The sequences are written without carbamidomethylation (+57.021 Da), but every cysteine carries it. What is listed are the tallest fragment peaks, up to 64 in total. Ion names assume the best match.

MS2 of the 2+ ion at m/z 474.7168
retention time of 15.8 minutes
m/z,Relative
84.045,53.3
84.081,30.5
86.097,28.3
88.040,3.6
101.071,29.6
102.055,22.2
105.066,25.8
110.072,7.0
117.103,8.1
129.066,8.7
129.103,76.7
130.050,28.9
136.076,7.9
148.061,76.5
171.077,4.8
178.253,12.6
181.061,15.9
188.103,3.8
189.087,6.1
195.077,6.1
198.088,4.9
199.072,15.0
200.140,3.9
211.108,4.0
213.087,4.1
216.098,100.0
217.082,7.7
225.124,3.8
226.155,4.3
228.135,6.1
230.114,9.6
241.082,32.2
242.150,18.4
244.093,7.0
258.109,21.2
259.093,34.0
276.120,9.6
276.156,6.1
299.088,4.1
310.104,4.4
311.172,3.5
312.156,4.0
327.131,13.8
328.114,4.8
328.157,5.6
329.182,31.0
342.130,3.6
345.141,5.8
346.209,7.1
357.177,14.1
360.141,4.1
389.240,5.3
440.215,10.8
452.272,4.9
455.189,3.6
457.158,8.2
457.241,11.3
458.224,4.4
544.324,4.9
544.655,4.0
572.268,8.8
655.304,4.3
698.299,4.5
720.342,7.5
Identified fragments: {"148.061": "y1 +E", "276.120": "y2 +Q", "216.098": "b2 +SQ", "329.182": "b3 +L", "457.241": "b4 +Q", "572.268": "b5 +D", "130.050": "y1-H2O", "258.109": "y2-H2O", "259.093": "y2-NH3", "360.141": "y3-NH3", "198.088": "b2-H2O", "199.072": "b2-NH3", "311.172": "b3-H2O", "312.156": "b3-NH3", "440.215": "b4-NH3", "655.304": "b6-H2O", "188.103": "a2", "189.087": "int DT-CO", "217.082": "int DT", "230.114": "int TQ", "242.150": "int QL", "244.093": "int QD", "327.131": "int QDT-H2O", "345.141": "int QDT", "357.177": "int LQD", "458.224": "int LQDT", "84.045": "E-H2O immonium", "86.097": "L/I immonium", "88.040": "D immonium", "101.071": "Q immonium", "102.055": "E immonium"}
Proposed peptide: SQLQDTQE
Conf.: 99%
Monoisotopic mass: 947.4196 Da
Intensity explained: 64%
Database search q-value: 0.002
Order not fixed by the main ion series: S1-Q2

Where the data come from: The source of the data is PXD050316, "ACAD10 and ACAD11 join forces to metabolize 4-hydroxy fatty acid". In terms of species, the sample is from Homo sapiens. Recorded for this sample: material: cell lysate affinity pull-down; extract: anti-HA pull-down. The peptides result from digestion with Glu-C. Tandem mass spectra were obtained on Orbitrap Fusion Lumos by means of HCD fragmentation.